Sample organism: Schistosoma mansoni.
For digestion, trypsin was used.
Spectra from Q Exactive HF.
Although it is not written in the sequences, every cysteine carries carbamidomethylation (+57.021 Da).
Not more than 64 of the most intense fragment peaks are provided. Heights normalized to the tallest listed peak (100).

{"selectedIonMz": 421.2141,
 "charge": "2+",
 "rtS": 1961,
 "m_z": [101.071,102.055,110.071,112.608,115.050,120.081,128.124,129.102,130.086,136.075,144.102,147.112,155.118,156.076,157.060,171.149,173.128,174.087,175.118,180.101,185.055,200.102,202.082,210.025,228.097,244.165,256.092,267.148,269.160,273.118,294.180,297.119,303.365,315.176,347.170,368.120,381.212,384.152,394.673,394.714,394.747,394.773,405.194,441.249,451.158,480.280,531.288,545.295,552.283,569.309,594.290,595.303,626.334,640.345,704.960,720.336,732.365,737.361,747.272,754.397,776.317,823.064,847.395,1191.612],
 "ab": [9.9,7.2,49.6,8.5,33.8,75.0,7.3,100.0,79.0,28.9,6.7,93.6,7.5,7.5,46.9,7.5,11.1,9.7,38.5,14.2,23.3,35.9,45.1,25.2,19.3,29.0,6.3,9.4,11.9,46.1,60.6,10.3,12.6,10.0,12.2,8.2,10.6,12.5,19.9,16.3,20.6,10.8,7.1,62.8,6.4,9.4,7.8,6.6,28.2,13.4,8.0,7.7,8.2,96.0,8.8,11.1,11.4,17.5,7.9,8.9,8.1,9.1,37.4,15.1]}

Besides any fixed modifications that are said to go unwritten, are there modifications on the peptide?
None to report.

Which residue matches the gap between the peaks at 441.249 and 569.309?
For a gap of 128.060, the match is glutamine (Q), with residue mass 128.059.

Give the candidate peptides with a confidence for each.
SNAQFFK
Confidence: 0.99

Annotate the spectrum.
{"101.07": "imm Q", "120.08": "imm F", "129.10": "y1-H2O", "130.09": "y1-NH3", "147.11": "y1", "174.09": "a2", "185.06": "b2-NH3", "200.10": "int. AQ", "202.08": "b2", "256.09": "b3-NH3", "273.12": "b3", "294.18": "y2", "347.17": "int. AQF", "384.15": "b4-NH3", "441.25": "y3", "552.28": "y4-NH3", "569.31": "y4", "640.35": "y5", "737.36": "y6-NH3"}